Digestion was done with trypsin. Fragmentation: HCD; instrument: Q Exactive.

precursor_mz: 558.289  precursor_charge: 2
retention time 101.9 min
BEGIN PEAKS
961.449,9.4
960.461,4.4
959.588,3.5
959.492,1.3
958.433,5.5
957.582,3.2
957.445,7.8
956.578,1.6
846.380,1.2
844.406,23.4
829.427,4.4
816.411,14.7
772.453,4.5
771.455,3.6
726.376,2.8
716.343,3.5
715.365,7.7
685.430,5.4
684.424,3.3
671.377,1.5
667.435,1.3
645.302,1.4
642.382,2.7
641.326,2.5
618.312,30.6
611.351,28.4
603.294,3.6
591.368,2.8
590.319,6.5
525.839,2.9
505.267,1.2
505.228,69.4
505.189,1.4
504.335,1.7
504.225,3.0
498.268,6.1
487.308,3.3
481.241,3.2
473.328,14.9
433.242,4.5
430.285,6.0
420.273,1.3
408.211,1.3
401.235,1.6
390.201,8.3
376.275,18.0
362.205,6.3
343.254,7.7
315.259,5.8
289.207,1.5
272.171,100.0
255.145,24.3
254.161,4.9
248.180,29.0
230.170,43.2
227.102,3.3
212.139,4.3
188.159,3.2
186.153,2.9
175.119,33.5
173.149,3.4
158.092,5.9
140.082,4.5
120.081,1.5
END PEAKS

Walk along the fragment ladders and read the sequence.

The precursor is at m/z 558.289, its charge is 2+, and its neutral mass is 1114.563 Da.

y series from the C-terminal end, starting value H2O + H+ (19.018):
y1 175.119: +156.101 = R
y2 272.171: +97.052 = P
y4 498.268: +226.097 = tentatively E + P, order unknown
y5 611.351: +113.083 = L/I
y6 726.376: +115.025 = D
Delta mass, final y ion to intact peptide (MH+): 389.19 = C(+57.02) with the terminal +229.16

b ions, from the N-terminus, starting at a proton (1.007):
b1 390.201: +389.194 = C(+57.02) with the terminal +229.16
b2 505.228: +115.027 = D
b3 618.312: +113.084 = L/I
b4 715.365: +97.053 = P
b5 844.406: +129.041 = E
Remaining mass between the last b ion and MH+ - H2O: 253.15 = tentatively P + R, order unknown

This spectrum was matched to (+229.16)-C(+57.02)DLPEPR, which has a computed mass of 1114.564 Da. The masses do not tell L from I, so that choice is not read from the ladders.

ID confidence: very strong
Peak labels: {"y1-17": 158.092, "y1": 175.119, "internal-PE": 227.102, "whole tag": 230.170, "y2-18": 254.161, "y2-17": 255.145, "y2": 272.171, "a1": 362.205, "b1": 390.201, "y4-17": 481.241, "y4": 498.268, "b2": 505.228, "a3": 590.319, "y5": 611.351, "b3": 618.312, "b4": 715.365, "y6": 726.376, "a5": 816.411, "b5": 844.406}